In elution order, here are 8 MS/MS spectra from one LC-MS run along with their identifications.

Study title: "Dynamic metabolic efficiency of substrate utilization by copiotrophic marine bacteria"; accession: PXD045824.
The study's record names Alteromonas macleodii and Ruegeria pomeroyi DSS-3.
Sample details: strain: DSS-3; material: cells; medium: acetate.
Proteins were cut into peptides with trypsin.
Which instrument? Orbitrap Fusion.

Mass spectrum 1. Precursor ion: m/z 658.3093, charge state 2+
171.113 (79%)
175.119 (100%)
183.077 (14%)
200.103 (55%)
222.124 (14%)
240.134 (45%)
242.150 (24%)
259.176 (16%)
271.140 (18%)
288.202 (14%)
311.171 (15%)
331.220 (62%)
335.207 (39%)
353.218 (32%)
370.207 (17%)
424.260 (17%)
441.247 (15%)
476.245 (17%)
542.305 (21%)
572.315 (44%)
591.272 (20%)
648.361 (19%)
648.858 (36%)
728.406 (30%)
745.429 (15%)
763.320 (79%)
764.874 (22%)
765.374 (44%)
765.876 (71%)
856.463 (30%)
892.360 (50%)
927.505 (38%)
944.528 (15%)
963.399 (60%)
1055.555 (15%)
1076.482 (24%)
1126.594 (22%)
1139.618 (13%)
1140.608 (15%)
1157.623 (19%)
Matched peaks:
y1	175.12
b2-H2O	222.12
b2	240.13
b3-H2O	335.21
b3	353.22
y4	476.25
y5	591.27
y7	763.32
y8	892.36
y9	963.40
y10	1076.48
Sequences that fit: {"[-17.0265]-QKLAEGDDETAR": "99%"}
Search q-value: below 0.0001
Protein match: HemY domain protein (SPO3851, Q5LLS0)
Precursor neutral mass: 1314.604 Da

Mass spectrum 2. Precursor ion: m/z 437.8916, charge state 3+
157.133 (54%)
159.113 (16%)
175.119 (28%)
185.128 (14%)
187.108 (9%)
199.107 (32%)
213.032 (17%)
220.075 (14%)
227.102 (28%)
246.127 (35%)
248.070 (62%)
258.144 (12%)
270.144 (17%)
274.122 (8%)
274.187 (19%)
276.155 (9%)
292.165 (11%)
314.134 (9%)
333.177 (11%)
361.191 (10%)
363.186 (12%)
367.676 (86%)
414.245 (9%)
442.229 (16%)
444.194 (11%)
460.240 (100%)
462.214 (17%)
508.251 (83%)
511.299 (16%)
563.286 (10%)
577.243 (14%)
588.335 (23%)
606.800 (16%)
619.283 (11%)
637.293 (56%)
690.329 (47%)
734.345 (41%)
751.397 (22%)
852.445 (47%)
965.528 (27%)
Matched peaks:
a2	159.11
b2	187.11
y2-H2O	258.14
y2	276.16
int. PSE	314.13
y3	363.19
y4-H2O	442.23
y4	460.24
y9++	563.29
y5	588.34
y10++	606.80
y6	751.40
y8	965.53
Sequences that fit: {"VSC[+57.0215]LTYKPSEK": "99%"}
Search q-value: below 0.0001
Protein match: Acetolactate synthase (ilvB, Q3V7J4)
Precursor neutral mass: 1310.653 Da

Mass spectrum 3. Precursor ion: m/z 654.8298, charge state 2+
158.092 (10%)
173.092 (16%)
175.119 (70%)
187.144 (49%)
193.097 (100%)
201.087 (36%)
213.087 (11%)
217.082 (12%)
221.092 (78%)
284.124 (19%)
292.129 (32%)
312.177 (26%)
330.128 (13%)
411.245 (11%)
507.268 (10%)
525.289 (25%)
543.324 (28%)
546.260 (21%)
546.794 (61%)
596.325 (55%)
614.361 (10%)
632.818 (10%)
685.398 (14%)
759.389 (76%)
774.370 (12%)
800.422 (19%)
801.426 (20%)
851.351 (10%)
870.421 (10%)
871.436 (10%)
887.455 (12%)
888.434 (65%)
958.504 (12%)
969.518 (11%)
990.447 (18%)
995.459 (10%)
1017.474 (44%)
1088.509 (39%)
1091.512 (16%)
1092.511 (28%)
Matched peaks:
y1-NH3	158.09
y1	175.12
b2	217.08
y9++	546.79
b7	851.35
Sequences that fit: {"TDAYRDEVLAR": "90%"}
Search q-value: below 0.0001
Protein match: Voltage-gated sodium channel (SPO0030, F7IVA8)
Precursor neutral mass: 1307.645 Da
Probable second peptide in the scan: GYAEEYANVHR, charge 2, m/z 654.80; its peaks: b2 221.09, b3 292.13, y2 312.18, y3 411.25, y4 525.29, y5 596.33, y6 759.39, y7 888.43, y8 1017.47, y9 1088.51

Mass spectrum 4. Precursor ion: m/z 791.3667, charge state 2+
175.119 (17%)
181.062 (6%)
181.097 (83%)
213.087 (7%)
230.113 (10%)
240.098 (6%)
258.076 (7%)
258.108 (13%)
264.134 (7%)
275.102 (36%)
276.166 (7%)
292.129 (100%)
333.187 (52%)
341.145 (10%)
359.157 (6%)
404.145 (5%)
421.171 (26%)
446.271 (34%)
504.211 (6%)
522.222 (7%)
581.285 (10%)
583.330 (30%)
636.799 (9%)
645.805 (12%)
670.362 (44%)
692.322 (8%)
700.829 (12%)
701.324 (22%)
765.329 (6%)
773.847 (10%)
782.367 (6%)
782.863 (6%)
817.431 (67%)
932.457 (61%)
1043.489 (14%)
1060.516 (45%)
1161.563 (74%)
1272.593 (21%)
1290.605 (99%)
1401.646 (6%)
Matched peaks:
y1	175.12
int. TQ	230.11
int. QE-H2O	240.10
int. QE	258.11
a2	264.13
b2-NH3	275.10
y2	276.17
b2	292.13
y3	333.19
int. QET-H2O	341.15
int. QET	359.16
b3-NH3	404.15
b3	421.17
y4	446.27
b4-H2O	504.21
b4	522.22
y10++	581.29
y5	583.33
y11-H2O++	636.80
y11++	645.81
y6	670.36
y12-H2O++	700.83
y12-NH3++	701.32
parent-H2O++	782.37
parent-H2O++ isotope	782.86
y7	817.43
y8	932.46
y9-NH3	1043.49
y9	1060.52
y10	1161.56
y11-H2O	1272.59
y11	1290.61
y12-NH3	1401.65
Sequences that fit: {"YQETQDFSHLGTR": "99%"}
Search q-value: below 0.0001
Protein match: Aspartyl/glutamyl-tRNA(Asn/Gln) amidotransferase subunit B (gatB, Q5LPK1)
Precursor neutral mass: 1580.719 Da

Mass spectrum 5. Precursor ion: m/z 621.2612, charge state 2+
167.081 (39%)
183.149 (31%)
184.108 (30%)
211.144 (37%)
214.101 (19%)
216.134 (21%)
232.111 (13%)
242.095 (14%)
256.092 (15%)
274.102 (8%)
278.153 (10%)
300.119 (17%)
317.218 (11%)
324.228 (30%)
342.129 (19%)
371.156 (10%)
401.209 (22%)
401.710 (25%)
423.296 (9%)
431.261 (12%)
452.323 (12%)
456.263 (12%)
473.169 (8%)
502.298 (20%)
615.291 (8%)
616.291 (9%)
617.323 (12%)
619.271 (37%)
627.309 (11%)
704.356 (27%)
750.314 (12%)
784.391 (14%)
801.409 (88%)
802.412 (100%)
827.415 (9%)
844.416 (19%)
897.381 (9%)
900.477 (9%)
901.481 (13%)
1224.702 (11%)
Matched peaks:
b3-H2O	256.09
b3	274.10
y2	278.15
y5	619.27
y6	750.31
y7	897.38
Sequences that fit: {"GSEAFMPEDMK": "90%"}
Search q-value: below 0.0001
Protein match: Putrescine-binding periplasmic protein (potD, Q5LT08)
Precursor neutral mass: 1240.508 Da

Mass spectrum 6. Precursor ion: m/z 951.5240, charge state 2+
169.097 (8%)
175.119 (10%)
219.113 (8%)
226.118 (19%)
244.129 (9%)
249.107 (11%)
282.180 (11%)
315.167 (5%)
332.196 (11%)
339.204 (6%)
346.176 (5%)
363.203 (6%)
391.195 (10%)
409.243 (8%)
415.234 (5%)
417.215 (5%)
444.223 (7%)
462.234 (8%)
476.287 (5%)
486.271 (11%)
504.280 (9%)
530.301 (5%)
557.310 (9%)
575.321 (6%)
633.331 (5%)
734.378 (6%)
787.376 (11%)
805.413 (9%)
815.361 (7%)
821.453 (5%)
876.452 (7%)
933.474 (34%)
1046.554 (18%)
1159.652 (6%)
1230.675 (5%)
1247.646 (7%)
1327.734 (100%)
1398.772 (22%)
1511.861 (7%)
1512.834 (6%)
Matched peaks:
int. AP	169.10
y1	175.12
int. AF	219.11
b3-H2O	226.12
b3	244.13
int. LAP	282.18
int. AATA	315.17
int. AFL	332.20
a4	363.20
b4	391.20
a5	476.29
b5-H2O	486.27
b5	504.28
b6-H2O	557.31
b6	575.32
y7	633.33
y8	734.38
y9	805.41
y18-NH3++	821.45
y10	876.45
y11	933.47
y12	1046.55
y13	1159.65
y14	1230.68
y15	1327.73
y16	1398.77
y17	1511.86
b17	1512.83
Sequences that fit: {"ATAFLAPALIGAATAATGSAR": "99%"}
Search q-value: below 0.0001
Protein match: Membrane protein, putative (SPO0123, Q5LWS7)
Precursor neutral mass: 1901.033 Da

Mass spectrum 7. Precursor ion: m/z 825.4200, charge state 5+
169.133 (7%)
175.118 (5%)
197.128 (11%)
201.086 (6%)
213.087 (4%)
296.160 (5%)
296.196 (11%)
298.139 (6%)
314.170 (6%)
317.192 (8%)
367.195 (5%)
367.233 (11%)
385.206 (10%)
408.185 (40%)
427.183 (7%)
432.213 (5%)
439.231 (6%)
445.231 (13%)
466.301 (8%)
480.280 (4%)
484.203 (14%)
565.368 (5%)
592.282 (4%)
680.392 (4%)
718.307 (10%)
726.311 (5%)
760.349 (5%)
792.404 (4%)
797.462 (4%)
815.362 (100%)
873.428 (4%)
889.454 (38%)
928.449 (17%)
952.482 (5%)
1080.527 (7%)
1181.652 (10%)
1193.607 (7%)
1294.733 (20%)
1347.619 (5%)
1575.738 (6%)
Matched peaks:
int. PV-CO	169.13
y1	175.12
int. PV	197.13
b2	201.09
int. PD	213.09
b3-H2O	296.16
int. PVV	296.20
b3	314.17
y3	317.19
b4-H2O	367.20
int. GIPV	367.23
b4	385.21
y8++	408.19
int. PVVAV	466.30
b5-H2O	480.28
int. PDGVD	484.20
int. PVVAVV	565.37
y7	718.31
y8	815.36
y9	928.45
b12	1181.65
b13	1294.73
Sequences that fit: {"EALAIAEANKLGIPVVAVVDTNC[+57.0215]SPDGVDYIIPGNDDAAR": "90%"}
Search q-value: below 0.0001
Protein match: Small ribosomal subunit protein uS2 (rpsB, Q5LRZ4)
Precursor neutral mass: 4122.064 Da

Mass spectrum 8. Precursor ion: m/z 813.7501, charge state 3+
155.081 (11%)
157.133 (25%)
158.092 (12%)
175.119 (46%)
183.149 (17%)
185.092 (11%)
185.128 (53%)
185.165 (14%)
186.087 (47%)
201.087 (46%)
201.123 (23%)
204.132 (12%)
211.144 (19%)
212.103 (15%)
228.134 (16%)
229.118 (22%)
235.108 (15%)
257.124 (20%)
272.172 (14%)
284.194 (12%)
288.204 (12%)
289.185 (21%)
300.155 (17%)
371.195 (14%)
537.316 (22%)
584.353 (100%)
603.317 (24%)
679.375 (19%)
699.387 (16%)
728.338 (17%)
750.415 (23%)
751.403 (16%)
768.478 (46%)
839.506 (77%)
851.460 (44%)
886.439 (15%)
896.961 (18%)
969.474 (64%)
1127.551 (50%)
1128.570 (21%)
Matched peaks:
b2	201.09
y2-NH3	201.12
y3	289.19
int. DLA	300.16
b4	371.20
y7	679.38
y8	750.42
y9	851.46
b11	1127.55
Sequences that fit: {"EALGQTLDLADYAVQTAGSFVAAK": "90%"}
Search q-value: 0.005
Protein match: C4-dicarboxylate transport transcriptional regulatory protein (SPO2629, Q5LQ67)
Precursor neutral mass: 2438.228 Da